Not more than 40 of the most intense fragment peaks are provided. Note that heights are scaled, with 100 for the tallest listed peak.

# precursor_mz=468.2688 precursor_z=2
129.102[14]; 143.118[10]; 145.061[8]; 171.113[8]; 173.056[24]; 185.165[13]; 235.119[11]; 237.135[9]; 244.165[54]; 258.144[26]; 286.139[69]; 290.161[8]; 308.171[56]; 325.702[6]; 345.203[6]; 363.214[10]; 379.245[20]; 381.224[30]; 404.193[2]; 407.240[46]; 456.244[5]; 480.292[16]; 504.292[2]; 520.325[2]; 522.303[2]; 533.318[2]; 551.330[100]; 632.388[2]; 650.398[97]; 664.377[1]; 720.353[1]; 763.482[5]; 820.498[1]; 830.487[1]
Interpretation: DGLVAVHPK, very strong, 99%
Mods: none; Elemental formula: C42H70N12O12; Calculated mass: 934.5236 Da; Share of listed intensity explained: 91%; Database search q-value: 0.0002; Protein: ATP-dependent DNA/RNA helicase DHX36 (DHX36, Q9H2U1); Protein positions: 864-872; Protein's organism: Homo sapiens; Precursor neutral mass: 934.523 Da
Peak labels: y1-H2O 129.102; internal GL-CO 143.118; a2 145.061; internal GL 171.113; b2 173.056; internal HP 235.119; internal VH 237.135; y2 244.165; a3 258.144; b3 286.139; internal AVH 308.171; y6++ 325.702; y3-H2O 363.214; y3 381.224; internal VAVH 407.240; b5 456.244; y4 480.292; y5 551.330; y6 650.398; y7 763.482; y8 820.498

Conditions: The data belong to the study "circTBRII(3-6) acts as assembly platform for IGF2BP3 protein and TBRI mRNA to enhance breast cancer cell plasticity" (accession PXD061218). Source species: Homo sapiens. Experimental condition: strain: MDA-MB-231; material: cell lysate; extract: RNA pull-down with biotinylated antisense probe, on-bead tryptic digest. Digestion: trypsin. Precursors were fragmented using HCD; instrument: Orbitrap Exploris 480.